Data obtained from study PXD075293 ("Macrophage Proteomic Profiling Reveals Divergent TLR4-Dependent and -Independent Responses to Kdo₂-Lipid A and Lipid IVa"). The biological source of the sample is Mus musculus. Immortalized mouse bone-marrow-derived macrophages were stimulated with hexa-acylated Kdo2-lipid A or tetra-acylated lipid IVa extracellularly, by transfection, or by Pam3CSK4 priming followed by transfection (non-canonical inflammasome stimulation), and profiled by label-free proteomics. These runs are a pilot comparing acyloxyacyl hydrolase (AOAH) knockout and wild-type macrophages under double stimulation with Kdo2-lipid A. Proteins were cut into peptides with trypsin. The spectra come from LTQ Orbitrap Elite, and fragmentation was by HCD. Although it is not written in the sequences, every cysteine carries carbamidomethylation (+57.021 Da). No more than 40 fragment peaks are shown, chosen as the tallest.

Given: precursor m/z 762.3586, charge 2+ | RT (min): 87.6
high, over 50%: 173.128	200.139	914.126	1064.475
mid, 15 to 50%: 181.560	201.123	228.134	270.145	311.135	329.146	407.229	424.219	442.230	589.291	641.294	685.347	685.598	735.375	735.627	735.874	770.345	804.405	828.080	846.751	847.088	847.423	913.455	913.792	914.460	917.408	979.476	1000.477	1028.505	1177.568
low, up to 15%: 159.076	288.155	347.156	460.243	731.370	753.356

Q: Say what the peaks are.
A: y3 407.229, y5 641.294, y6 770.345, y7 917.408, y8 1064.475, y9 1177.568, y9^2+ 589.291, b2 159.076, b4 347.156, b5 460.243, y8-CH4SO 1000.477, b4-H2O 329.146, b5-H2O 442.230, precursor-H2O^2+ 753.356

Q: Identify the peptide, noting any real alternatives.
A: {"SATSIFFESM[+15.9949]PYK": "secure"}

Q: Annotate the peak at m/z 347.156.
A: m/z 347.156 represents b4, namely the first 4 residues (SATS), charge 1+.

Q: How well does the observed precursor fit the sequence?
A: Theory gives m/z 762.3580; the error is then +0.8 ppm.

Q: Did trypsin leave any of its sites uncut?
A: It has none.

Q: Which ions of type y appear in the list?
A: y3, y5, y6, y7, y8 and y9.